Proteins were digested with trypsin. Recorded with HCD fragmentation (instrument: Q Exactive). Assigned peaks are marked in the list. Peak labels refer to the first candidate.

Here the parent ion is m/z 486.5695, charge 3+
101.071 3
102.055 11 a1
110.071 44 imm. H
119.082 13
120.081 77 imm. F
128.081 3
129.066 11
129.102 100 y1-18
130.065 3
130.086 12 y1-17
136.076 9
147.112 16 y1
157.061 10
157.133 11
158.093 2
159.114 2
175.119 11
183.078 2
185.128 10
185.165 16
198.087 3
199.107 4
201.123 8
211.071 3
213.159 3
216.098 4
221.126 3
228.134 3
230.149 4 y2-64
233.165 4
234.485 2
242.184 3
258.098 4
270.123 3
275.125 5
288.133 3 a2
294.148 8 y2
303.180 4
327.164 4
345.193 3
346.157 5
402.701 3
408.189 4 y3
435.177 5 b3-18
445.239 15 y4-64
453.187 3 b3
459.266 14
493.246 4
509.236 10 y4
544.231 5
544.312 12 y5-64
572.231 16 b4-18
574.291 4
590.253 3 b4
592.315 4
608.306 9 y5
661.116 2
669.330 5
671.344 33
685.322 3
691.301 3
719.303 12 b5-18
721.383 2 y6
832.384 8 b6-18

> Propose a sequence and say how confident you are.
EWHHFLVTNM(+15.99)K, probability 99%

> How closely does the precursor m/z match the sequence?
The theoretical m/z is 486.5713, which gives an error of -3.8 ppm.

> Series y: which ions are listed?
y1, y2, y3, y4, y5 and y6.